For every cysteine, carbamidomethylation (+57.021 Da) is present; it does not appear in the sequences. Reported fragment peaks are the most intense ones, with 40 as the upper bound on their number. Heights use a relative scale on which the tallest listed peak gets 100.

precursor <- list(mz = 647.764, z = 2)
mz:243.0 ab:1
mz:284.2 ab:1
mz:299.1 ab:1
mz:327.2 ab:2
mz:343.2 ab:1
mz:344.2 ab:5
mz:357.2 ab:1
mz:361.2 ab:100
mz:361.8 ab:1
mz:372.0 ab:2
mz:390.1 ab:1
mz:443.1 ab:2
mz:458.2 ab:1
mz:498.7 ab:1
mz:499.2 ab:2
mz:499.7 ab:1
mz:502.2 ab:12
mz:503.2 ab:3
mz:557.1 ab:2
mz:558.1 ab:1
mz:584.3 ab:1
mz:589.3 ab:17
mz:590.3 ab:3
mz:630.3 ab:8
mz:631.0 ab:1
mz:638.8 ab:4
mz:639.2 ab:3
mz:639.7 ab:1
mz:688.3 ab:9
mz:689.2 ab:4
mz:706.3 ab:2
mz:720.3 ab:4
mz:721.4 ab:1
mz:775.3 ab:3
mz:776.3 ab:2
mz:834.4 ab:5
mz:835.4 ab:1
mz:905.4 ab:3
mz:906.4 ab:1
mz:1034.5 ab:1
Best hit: EMEANMSPEEK
Confidence: very strong
Next best: none
Modified residues: none
Chemical formula: C51H83N13O22S2
Calculated monoisotopic mass: 1293.5217 Da
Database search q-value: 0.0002
Measured neutral mass: 1293.513 Da
Order not fixed by the main ion series: E1-E3, P8-K11
Peaks accounted for:
mz:243.0 ab:1 unassigned
mz:284.2 ab:1 unassigned
mz:299.1 ab:1 unassigned
mz:327.2 ab:2 unassigned
mz:343.2 ab:1 unassigned
mz:344.2 ab:5 unassigned
mz:357.2 ab:1 unassigned
mz:361.2 ab:100 unassigned
mz:361.8 ab:1 unassigned
mz:372.0 ab:2 b3-H2O+
mz:390.1 ab:1 unassigned
mz:443.1 ab:2 unassigned
mz:458.2 ab:1 unassigned
mz:498.7 ab:1 unassigned
mz:499.2 ab:2 unassigned
mz:499.7 ab:1 unassigned
mz:502.2 ab:12 y4+
mz:503.2 ab:3 y4+ 13C
mz:557.1 ab:2 unassigned
mz:558.1 ab:1 unassigned
mz:584.3 ab:1 unassigned
mz:589.3 ab:17 y5+
mz:590.3 ab:3 y5+ 13C
mz:630.3 ab:8 unassigned
mz:631.0 ab:1 unassigned
mz:638.8 ab:4 precursor-H2O++
mz:639.2 ab:3 unassigned
mz:639.7 ab:1 unassigned
mz:688.3 ab:9 b6-H2O+
mz:689.2 ab:4 unassigned
mz:706.3 ab:2 b6+
mz:720.3 ab:4 y6+
mz:721.4 ab:1 y6+ 13C
mz:775.3 ab:3 b7-H2O+
mz:776.3 ab:2 unassigned
mz:834.4 ab:5 y7+
mz:835.4 ab:1 y7+ 13C
mz:905.4 ab:3 y8+
mz:906.4 ab:1 y8+ 13C
mz:1034.5 ab:1 unassigned

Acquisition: The material is from Prymnesium parvum. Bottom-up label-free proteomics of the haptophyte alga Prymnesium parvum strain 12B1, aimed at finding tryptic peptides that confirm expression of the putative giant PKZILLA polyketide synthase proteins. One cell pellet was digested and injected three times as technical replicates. Recorded for this sample: strain: 12B1; material: lyophilized cell pellet; extract: tryptic peptides (urea/SDS lysate). Protease used: trypsin. MS2 spectra: CID, acquired on Orbitrap Fusion. Low-resolution MS/MS; allow 0.5 m/z on fragment masses.